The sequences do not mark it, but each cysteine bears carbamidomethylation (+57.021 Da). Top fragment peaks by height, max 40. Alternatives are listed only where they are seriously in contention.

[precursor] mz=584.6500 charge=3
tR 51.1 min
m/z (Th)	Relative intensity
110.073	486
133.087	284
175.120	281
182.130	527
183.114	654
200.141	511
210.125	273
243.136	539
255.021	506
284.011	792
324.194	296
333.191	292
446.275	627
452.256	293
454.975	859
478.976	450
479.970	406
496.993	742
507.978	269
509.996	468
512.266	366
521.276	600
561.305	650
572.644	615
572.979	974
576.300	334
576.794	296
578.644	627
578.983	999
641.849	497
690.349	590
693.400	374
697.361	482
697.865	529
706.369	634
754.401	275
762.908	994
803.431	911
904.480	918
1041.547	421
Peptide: QVLELQHTLEDLSAR
Estimated confidence: secure, 99%
Mods: none
Precursor mass error: +3.9 ppm
Cleavages seen: 11 of 14
Protein match: Short coiled-coil protein (SCOC, Q9UIL1)
Position in protein: 103-117
Taxon: Homo sapiens
Neutral mass: 1750.928 Da
Peak annotations:
- 578.983: p-NH3³⁺
- 762.908: y13²⁺
- 904.480: y8
- 803.431: y7
- 561.305: y5
- 706.369: y12²⁺
- 578.644: p-H2O³⁺
- 446.275: y4
- 521.276: y9²⁺
- 690.349: y6
- 243.136: internal LE
- 697.865: y12-H2O²⁺+i
- 200.141: a2
- 641.849: y11²⁺
- 110.073: H immonium
- 697.361: y12-H2O²⁺
- 1041.547: y9
- 693.400: b6-H2O
- 512.266: y9-H2O²⁺
- 576.300: y10-H2O²⁺
- 324.194: b3-NH3
- 576.794: y10-NH3²⁺
- 452.256: b4-H2O
- 333.191: y3
- 175.120: y1
- 754.401: y13-NH3²⁺
- 210.125: b2-H2O

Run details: The analysed material came from Homo sapiens. Peptide fragmentation: HCD.